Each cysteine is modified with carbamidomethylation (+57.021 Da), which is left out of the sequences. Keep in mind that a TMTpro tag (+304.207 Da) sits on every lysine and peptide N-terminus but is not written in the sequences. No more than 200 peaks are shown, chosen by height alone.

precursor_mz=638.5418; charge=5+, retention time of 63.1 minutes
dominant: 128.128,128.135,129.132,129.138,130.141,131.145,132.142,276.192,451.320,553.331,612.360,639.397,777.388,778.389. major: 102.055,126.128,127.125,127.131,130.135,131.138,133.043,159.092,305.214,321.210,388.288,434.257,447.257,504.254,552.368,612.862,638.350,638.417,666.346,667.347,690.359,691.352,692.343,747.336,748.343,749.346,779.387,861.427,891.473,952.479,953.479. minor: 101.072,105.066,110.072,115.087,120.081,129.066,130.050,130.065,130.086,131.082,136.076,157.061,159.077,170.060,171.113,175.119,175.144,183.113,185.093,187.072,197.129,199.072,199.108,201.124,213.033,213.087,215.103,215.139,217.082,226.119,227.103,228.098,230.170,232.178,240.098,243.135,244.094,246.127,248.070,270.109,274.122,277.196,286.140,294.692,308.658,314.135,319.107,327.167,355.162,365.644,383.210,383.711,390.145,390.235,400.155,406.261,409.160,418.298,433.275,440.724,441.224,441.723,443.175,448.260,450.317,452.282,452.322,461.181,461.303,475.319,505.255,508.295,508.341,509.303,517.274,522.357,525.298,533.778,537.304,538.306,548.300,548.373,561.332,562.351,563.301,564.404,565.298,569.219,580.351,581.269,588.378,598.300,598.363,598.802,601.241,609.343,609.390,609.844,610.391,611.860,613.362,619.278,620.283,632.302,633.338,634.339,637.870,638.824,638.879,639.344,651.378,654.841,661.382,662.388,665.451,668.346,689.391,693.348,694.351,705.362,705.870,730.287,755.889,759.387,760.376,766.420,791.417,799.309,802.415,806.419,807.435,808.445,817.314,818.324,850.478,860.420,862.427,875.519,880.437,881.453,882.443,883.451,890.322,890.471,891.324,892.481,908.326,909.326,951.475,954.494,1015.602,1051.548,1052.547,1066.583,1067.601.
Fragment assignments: 101.07 immonium Q, 102.06 immonium E, 110.07 immonium H, 120.08 immonium F, 126.13 reporter ion, 127.13 reporter ion, 127.13 reporter ion, 128.13 reporter ion, 128.14 reporter ion, 129.13 reporter ion, 129.14 reporter ion, 130.14 reporter ion, 130.14 reporter ion, 131.14 reporter ion, 131.15 reporter ion, 132.14 reporter ion, 294.69 y2++, 305.21 intact tag, 406.26 a1, 434.26 b1, 451.32 y1, 452.32 y1 isotope, 533.78 y6++, 563.30 b2, 588.38 y2, 598.30 y7++, 598.80 y7++ isotope, 612.36 b5++, 612.86 b5++ isotope, 613.36 b5++ 2nd isotope, 654.84 y8++, 692.34 b3, 693.35 b3 isotope, 705.36 y9++, 705.87 y9++ isotope, 755.89 y10++, 791.42 b4, 806.42 y11++, 850.48 y4
Call: EEEVKPQETTTLESEFDHK - firm
Elemental formula: C121[13C]21H225N27[15N]6O48 | Monoisotopic mass: 3187.6706 Da | Precursor error: +0.6 ppm | Matched intensity: 33% | Bond coverage: 14 of 18 | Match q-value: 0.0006 | Order not shown by the fragments: P6-E8, S14-E15, F16-D17
Probably co-isolated: TMEVDAVIGADGANSR, charge 3, m/z 637.32; its peaks: 175.12 y1, 504.25 y5, 537.30 b2, 619.28 y6, 666.35 b3, 747.34 y8, 860.42 y9, 880.44 b5, 951.48 b6

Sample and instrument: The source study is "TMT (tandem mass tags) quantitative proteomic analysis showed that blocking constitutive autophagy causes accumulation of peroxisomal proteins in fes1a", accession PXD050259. Organism(s): Arabidopsis thaliana. Enzyme used for proteolysis: trypsin. Instrument = Q Exactive HF; fragmentation = HCD.